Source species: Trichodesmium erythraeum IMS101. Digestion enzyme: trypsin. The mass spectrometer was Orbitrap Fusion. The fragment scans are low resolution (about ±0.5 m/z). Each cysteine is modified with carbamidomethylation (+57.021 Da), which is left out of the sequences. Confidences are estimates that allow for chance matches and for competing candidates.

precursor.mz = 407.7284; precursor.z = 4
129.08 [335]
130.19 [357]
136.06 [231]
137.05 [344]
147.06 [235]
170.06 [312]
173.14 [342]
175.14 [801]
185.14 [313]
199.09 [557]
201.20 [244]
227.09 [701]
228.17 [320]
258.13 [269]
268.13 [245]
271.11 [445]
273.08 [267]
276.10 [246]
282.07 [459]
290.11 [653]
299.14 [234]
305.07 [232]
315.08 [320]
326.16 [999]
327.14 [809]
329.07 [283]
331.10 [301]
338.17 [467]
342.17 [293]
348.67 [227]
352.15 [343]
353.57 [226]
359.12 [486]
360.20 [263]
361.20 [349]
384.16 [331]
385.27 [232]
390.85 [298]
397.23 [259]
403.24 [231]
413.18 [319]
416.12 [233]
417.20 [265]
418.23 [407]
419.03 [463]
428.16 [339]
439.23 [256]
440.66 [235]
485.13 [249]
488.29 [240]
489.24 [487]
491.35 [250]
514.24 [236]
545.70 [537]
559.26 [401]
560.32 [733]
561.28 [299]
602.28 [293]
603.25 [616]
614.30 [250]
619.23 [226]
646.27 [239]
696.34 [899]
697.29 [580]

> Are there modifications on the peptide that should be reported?
None to report.

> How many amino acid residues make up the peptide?
Its length is 15 residues.

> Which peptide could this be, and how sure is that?
* VPEVLLSGHHAEIAR - 99%

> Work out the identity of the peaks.
175.14,y1
359.12,y3
488.29,y4
559.26,y5
696.34,y6
348.67,y6++
417.20,y7++
489.24,y9++
545.70,y10++
602.28,y11++
326.16,b3
342.17,y3-NH3
397.23,a4
403.24,prec-H2O++++

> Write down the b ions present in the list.
b3.